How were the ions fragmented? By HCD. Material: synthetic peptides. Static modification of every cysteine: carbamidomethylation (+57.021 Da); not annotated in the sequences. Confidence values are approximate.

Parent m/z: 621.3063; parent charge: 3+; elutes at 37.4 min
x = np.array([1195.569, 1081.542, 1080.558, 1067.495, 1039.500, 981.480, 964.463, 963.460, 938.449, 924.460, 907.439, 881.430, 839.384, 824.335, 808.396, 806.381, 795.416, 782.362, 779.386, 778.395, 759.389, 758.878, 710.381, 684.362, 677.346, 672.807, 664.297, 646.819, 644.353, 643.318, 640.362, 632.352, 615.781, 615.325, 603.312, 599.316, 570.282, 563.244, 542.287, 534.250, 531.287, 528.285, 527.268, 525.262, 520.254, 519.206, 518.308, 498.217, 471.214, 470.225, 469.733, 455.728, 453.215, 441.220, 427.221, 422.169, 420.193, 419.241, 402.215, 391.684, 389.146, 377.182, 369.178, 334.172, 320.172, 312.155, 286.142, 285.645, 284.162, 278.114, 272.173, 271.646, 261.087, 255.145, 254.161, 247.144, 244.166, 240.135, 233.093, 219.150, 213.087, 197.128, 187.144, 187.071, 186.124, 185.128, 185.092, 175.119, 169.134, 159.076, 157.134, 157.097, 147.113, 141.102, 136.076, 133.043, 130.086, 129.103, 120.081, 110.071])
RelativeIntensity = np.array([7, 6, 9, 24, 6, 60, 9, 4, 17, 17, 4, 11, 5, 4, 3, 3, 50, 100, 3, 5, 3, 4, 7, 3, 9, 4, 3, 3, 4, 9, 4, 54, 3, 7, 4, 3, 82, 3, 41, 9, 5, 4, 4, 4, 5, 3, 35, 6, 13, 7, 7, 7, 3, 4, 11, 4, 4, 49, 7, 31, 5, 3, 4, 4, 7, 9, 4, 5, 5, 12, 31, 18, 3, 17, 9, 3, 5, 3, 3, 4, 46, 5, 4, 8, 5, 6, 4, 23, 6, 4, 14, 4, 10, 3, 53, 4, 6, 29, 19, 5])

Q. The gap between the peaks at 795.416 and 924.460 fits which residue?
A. The peaks are 129.044 apart, matching glutamate (E) with residue mass 129.043.

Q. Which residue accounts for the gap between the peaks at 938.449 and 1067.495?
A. The spacing of 129.046 matches glutamate (E), whose residue mass is 129.043.

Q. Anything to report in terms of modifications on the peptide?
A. No, none to report.

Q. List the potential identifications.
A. PRCGVPDVGEYNVFPR
Reliability: very high

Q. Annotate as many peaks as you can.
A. immonium F at 120.081; internal GV-CO at 129.103; immonium C(cam) at 133.043; immonium Y at 136.076; internal GV at 157.097; internal GE-CO at 159.076; internal VP-CO at 169.134; y1 at 175.119; internal PD-CO at 185.092; internal GE at 187.071; internal VP at 197.128; internal PD at 213.087; internal VF-CO at 219.150; internal VF at 247.144; b2 at 254.161; y2-NH3 at 255.145; y2 at 272.173; internal YN at 278.114; b5++ at 285.645; internal VGE at 286.142; internal VPD at 312.155; b6++ at 334.172; internal GVPD at 369.178; internal YNV at 377.182; b7++ at 391.684; y3-NH3 at 402.215; y3 at 419.241; b8++ at 441.220; b9++ at 469.733; b4 at 471.214; internal PDVGE at 498.217; y4 at 518.308; b10++ at 534.250; a5 at 542.287; b5 at 570.282; y5-NH3 at 615.325; b11++ at 615.781; y5 at 632.352; y11++ at 646.819; b12-NH3++ at 664.297; b12++ at 672.807; y6-NH3 at 778.395; b7 at 782.362; y6 at 795.416; b8 at 881.430; y7-NH3 at 907.439; y7 at 924.460; b9 at 938.449; y8-H2O at 963.460; y8 at 981.480; a10 at 1039.500; b10 at 1067.495; y9 at 1080.558; y10 at 1195.569

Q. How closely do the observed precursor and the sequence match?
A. The error is +1.6 ppm relative to the theoretical m/z of 621.3053.

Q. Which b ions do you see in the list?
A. b2, b4, b5, b6, b7, b8, b9, b10, b11 and b12.

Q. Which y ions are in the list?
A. y1, y2, y3, y4, y5, y6, y7, y8, y9, y10 and y11.